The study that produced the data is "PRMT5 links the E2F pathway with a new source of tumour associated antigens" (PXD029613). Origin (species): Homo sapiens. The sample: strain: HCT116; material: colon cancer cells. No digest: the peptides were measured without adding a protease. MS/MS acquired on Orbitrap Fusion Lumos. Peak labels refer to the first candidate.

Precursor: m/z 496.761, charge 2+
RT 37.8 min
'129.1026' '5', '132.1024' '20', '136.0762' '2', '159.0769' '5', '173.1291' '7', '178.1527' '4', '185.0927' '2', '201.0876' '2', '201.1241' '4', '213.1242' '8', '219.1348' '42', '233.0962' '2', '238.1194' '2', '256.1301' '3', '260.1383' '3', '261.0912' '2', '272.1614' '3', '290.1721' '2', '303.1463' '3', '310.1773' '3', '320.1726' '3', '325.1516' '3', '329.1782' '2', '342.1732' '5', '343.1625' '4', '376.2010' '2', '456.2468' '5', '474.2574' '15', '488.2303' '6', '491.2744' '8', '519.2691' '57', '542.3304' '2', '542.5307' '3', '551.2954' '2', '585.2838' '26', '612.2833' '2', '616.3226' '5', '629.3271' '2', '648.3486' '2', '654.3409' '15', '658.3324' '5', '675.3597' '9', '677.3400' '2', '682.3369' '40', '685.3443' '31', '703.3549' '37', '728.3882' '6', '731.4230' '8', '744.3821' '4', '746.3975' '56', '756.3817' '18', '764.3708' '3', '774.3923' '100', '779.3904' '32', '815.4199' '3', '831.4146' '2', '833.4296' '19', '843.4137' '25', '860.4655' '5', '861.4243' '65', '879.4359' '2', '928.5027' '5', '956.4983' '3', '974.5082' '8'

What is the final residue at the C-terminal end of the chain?
Leucine or isoleucine, L/I.

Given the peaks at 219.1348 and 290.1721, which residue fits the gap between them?
Observed difference: 71.0373. Matching residue: alanine (A). Residue mass: 71.0371.

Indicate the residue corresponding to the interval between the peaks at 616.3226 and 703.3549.
That is a gap of 87.0323, so it matches serine (S) (residue mass 87.0320).

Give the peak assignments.
132.1024 y1 +L, 219.1348 y2 +S, 290.1721 y3 +A, 474.2574 y5 +PS, 320.1726 b2 +YR, 519.2691 b4 +AQ, 260.1383 b4(2+), 616.3226 b5 +P, 703.3549 b6 +S, 774.3923 b7 +A, 861.4243 b8 +S, 201.1241 y2-H2O, 272.1614 y3-H2O, 456.2468 y5-H2O, 303.1463 b2-NH3, 685.3443 b6-H2O, 756.3817 b7-H2O, 843.4137 b8-H2O, 491.2744 a4, 675.3597 a6, 746.3975 a7, 833.4296 a8, 159.0769 internal SA, 185.0927 internal PS, 238.1194 internal PSA-H2O, 256.1301 internal PSA, 343.1625 internal PSAS, 136.0762 imm Y

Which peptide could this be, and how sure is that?
YRAQPSASL, 99%

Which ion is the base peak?
m/z 774.3923 = b7; the first 7 residues (YRAQPSA), charge 1+.

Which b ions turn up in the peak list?
b2, b4, b5, b6, b7 and b8.